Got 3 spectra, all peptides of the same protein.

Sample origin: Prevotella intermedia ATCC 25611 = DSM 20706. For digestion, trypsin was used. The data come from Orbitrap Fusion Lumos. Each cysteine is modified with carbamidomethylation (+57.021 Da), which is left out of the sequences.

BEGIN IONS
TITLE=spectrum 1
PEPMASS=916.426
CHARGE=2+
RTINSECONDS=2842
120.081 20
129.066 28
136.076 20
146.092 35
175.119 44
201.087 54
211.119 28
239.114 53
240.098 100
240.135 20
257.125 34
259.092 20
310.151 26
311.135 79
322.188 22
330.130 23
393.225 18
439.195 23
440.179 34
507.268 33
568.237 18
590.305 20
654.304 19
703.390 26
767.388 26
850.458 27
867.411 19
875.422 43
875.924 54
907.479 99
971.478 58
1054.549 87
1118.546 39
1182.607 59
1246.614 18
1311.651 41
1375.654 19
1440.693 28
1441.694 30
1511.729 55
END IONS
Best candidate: QQAEEQFGFLM[+15.9949]NAFR
Confidence: high
Ions assigned: 240.098 (b2-NH3) | 907.479 (y8-CH4SO) | 1054.549 (y9-CH4SO) | 311.135 (b3-NH3) | 1182.607 (y10-CH4SO) | 971.478 (y8) | 1511.729 (y13-CH4SO) | 201.087 (internal-AE) | 239.114 (b2-H2O) | 175.119 (y1) | 1311.651 (y11-CH4SO) | 1118.546 (y9) | 257.125 (b2) | 440.179 (b4-NH3) | 507.268 (y4) | 1441.694 (y12-CH4SO isotope) | 1440.693 (y12-CH4SO) | 850.458 (y7-CH4SO) | 310.151 (b3-H2O) | 703.390 (y6-CH4SO) | 767.388 (y6) | 439.195 (b4-H2O) | 330.130 (internal-AEE) | 322.188 (y2) | 590.305 (y5-CH4SO) | 120.081 (imm(F)) | 259.092 (internal-EE) | 1375.654 (y11) | 654.304 (y5) | 568.237 (b5-H2O) | 393.225 (y3) | 1246.614 (y10)

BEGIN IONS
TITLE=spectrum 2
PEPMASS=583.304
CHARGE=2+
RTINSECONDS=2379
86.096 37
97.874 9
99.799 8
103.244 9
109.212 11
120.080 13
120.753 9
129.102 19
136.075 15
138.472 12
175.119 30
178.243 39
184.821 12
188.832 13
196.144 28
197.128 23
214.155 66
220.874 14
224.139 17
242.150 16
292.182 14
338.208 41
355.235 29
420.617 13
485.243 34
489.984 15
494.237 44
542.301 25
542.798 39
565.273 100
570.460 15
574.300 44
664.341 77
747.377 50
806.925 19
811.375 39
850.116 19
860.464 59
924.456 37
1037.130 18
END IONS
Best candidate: QLLM[+15.9949]VAGFDR
Confidence: high
Ions assigned: 565.273 (y5) | 664.341 (y6) | 214.155 (a2) | 860.464 (y8-CH4SO) | 747.377 (y7-CH4SO) | 494.237 (y4) | 574.300 (precursor-H2O++) | 338.208 (b3-NH3) | 811.375 (y7) | 924.456 (y8) | 86.096 (imm(L/I)) | 485.243 (b4-NH3) | 175.119 (y1) | 355.235 (b3) | 224.139 (b2-H2O) | 242.150 (b2) | 120.080 (imm(F))

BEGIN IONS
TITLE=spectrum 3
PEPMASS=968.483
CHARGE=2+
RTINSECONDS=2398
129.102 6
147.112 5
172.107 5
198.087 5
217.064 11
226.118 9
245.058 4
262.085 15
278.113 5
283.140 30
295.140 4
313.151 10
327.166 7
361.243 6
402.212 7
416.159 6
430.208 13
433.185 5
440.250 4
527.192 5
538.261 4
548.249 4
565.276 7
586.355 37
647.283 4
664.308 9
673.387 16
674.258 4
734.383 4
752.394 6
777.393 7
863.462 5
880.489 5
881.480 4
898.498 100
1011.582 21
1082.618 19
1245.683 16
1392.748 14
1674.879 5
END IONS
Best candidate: M[+15.9949]NPGQFYALPQSPQTLK
Confidence: high
Ions assigned: 898.498 (y8) | 586.355 (y5) | 283.140 (internal-PGQ) | 1011.582 (y9) | 1082.618 (y10) | 1245.683 (y11) | 673.387 (y6) | 262.085 (b2) | 1392.748 (y12) | 430.208 (internal-PGQF) | 313.151 (internal-PQS) | 226.118 (internal-PQ) | 664.308 (internal-PGQFYA) | 327.166 (internal-PQT) | 129.102 (y1-H2O) | 416.159 (b4) | 752.394 (y13-NH3++) | 361.243 (y3) | 198.087 (b2-CH4SO) | 1674.879 (y15) | 527.192 (b5-NH3) | 147.112 (y1) | 880.489 (y8-H2O) | 245.058 (b2-NH3) | 538.261 (internal-PQSPQ) | 674.258 (b6-NH3) | 295.140 (b3-CH4SO) | 440.250 (internal-PQTL)

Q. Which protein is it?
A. Aspartate--tRNA ligase (aspS, A0A2D3NFK7).

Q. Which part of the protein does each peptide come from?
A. MNPGQFYALPQSPQTLK (184-200), QLLMVAGFDR (201-210), QQAEEQFGFLMNAFR (507-521).

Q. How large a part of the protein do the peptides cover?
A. Of 586 residues, they cover 42 (7%).